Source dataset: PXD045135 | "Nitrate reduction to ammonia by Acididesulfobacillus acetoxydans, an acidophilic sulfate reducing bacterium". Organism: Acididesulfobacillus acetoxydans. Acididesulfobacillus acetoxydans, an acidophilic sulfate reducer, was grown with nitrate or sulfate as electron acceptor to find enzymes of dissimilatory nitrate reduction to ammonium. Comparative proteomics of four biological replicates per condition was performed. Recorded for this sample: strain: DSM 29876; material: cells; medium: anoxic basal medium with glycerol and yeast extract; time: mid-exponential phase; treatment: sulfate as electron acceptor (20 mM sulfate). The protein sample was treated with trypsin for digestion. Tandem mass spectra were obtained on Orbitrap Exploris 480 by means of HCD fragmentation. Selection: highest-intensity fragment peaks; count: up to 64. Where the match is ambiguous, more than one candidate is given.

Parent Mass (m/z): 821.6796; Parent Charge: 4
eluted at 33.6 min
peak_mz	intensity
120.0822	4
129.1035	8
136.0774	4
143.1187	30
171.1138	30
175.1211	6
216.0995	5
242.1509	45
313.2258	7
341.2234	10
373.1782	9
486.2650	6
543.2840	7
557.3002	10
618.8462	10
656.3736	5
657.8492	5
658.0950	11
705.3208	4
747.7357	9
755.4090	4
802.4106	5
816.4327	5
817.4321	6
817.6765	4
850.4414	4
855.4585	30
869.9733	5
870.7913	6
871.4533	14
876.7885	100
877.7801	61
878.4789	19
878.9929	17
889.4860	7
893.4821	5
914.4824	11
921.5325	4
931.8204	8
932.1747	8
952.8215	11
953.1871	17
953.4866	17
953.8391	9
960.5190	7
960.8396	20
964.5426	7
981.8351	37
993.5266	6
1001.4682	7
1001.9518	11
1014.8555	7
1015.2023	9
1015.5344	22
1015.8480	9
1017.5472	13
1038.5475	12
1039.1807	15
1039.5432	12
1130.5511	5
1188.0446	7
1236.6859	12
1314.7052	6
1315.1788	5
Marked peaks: 120.0822 [Imm-F], 143.1187 [a2], 171.1138 [b2], 175.1211 [y1], 242.1509 [b3], 313.2258 [a4], 341.2234 [b4], 373.1782 [int AVSD], 543.2840 [b6], 656.3736 [b7], 817.4321 [precursor-NH3^4], 817.6765 [precursor-NH3^4 iso1], 869.9733 [y17-NH3^2], 876.7885 [y25^3], 878.4789 [y17^2], 914.4824 [y26^3], 952.8215 [y27^3], 953.4866 [b10], 981.8351 [y28^3], 1014.8555 [y29^3], 1038.5475 [y30^3]
Top candidate: AVAVSDIPAEEM[+15.9949]ALDIGPASAERFASRVAPAR
Match probability: 90%
Modified residues: oxidation on M12; Elemental formula: C141H231N41O47S; Error: +6.9 ppm; Residues the ladder does not order: A1-V2, P8-E10, E11-D15, I16-A31